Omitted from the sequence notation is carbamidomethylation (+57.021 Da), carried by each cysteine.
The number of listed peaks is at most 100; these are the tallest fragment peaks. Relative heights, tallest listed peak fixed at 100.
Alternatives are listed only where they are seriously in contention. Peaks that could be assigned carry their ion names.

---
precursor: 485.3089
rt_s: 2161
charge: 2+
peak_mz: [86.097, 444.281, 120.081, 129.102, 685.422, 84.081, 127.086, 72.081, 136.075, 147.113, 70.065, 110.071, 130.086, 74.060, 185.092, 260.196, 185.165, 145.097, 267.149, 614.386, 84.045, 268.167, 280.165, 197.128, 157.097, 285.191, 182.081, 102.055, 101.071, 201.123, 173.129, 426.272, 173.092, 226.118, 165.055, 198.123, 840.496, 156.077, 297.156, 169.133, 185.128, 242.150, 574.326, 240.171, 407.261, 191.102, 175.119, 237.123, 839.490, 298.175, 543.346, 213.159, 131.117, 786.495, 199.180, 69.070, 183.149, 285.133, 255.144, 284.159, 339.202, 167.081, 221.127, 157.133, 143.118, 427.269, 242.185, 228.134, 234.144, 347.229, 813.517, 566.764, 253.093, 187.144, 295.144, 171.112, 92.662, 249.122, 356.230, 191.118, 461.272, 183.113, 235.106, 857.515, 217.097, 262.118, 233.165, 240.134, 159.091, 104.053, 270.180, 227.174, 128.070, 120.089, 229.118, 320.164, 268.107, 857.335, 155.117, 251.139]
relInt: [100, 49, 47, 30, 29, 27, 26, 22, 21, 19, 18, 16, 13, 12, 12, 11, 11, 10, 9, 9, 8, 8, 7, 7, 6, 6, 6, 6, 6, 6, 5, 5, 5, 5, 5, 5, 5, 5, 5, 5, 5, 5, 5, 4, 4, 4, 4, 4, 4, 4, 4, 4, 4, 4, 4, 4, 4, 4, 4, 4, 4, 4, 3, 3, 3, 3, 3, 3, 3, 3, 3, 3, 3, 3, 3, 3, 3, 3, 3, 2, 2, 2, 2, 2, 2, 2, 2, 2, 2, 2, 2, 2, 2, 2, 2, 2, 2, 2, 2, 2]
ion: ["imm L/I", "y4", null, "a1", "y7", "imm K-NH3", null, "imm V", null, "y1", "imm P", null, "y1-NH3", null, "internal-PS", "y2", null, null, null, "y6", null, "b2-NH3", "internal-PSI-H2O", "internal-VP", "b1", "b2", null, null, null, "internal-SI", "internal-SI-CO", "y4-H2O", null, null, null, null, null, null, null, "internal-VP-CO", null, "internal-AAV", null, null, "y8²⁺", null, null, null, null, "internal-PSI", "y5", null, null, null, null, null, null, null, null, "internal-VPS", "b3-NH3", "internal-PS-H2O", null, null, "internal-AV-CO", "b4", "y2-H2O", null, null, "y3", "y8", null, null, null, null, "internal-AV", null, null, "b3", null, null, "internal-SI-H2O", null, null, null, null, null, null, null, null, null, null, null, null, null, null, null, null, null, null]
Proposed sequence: [+43.0058]-IKAAVPSIK (strong)
Modified residues: carbamylation on the N-terminus
Monoisotopic mass: 968.6019 Da
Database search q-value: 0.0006
Protein match: Phosphoglycerate kinase 1 (PGK1, P00558)
Order not shown by the fragments: none

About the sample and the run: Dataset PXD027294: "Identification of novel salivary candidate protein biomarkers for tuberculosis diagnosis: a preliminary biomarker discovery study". Organism: Homo sapiens. Conditions of this sample: material: saliva. Proteolytic enzyme: trypsin. Fragment spectra were generated by HCD and measured on Q Exactive.